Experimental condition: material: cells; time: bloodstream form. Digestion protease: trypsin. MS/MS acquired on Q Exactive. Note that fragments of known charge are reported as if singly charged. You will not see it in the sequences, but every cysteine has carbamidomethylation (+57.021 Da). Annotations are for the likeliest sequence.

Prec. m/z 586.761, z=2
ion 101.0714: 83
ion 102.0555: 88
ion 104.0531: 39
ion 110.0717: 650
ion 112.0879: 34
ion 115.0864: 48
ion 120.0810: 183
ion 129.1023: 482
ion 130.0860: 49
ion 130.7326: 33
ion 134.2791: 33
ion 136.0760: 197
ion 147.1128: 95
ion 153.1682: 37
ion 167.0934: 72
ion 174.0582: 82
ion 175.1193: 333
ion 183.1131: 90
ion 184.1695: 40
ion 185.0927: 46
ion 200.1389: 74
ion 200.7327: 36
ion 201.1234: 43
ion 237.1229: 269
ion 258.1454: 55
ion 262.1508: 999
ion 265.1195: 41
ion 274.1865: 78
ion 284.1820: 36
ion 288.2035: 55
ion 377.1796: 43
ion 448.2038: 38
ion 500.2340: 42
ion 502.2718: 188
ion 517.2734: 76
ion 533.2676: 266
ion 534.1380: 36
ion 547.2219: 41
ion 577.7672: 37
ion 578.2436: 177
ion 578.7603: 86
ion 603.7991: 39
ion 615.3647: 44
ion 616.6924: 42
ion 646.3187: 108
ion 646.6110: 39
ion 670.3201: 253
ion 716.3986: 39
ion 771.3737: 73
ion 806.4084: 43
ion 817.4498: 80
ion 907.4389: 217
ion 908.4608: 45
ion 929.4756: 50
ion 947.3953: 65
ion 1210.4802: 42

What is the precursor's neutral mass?
1171.507 Da, found by subtracting 1.00728 from the m/z and multiplying the difference by 2.

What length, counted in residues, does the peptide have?
It has 10 residues.

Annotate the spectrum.
  175.1193 y1 +R
  262.1508 y2 +S
  377.1796 y3 +D
  533.2676 y5 +GV
  670.3201 y6 +H
  771.3737 y7 +T
  500.2340 y9²⁺ +NN
  174.0582 b1 +(+42.01)-M
  578.2436 precursor-NH3²⁺
  104.0531 M immonium
  110.0717 H immonium
  112.0879 R-NH3 immonium

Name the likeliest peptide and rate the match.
{"(+42.01)-MNNTHGVDSR": "99%"}

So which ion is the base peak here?
That peak, m/z 262.1508, is y2: the last 2 residues (SR), charge 1+.